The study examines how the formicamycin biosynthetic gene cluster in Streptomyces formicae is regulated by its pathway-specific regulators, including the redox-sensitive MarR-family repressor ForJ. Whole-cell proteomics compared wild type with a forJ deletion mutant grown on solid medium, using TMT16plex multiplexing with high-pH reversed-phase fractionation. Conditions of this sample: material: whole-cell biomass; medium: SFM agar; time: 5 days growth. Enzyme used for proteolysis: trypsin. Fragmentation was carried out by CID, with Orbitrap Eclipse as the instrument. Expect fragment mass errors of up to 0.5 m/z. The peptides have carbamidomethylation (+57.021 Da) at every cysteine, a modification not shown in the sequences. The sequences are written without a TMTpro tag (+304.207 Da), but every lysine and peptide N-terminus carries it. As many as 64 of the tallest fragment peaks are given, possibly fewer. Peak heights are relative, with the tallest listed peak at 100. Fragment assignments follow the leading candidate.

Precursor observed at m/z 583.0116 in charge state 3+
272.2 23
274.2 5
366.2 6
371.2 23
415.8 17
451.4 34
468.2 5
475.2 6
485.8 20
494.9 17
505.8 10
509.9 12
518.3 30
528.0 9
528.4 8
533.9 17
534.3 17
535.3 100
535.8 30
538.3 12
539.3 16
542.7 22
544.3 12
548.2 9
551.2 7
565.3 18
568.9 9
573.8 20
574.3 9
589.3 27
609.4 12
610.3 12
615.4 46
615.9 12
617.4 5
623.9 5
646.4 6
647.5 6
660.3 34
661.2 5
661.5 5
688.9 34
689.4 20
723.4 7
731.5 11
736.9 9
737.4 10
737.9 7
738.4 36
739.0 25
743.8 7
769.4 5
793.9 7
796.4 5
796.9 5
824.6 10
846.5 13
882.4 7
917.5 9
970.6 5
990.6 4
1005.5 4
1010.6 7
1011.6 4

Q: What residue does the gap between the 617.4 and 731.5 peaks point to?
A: The spacing comes out at 114.1. That corresponds to asparagine (N), residue mass 114.0.

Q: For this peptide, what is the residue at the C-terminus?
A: Arginine, i.e. R.

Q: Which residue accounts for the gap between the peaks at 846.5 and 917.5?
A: Taking the difference yields 71.0, in agreement with alanine (A), residue mass 71.0.

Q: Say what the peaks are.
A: 272.2 (y2+), 371.2 (y3+), 589.3 (y5+), 660.3 (y6+), 846.5 (y8+), 917.5 (y9+), 617.4 (b4+), 731.5 (b5+), 451.4 (b7++), 494.9 (b8++), 544.3 (b9++), 688.9 (b12++), 738.4 (b13++), 970.6 (b8-H2O+), 485.8 (b8-H2O++), 535.3 (b9-H2O++), 518.3 (y4+ or b3+), 615.4 (y12++ or b11++), 661.2 (y6+ isotope)

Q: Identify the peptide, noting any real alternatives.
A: GGVVNVASVAAFVPR [99%]

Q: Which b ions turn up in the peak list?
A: b4, b5, b7, b8, b9, b12 and b13.

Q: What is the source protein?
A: Putative dehydrogenase (KY5_4852c, A0A291QDI8), residues 131 to 145 (other genes whose proteins hold it: 1).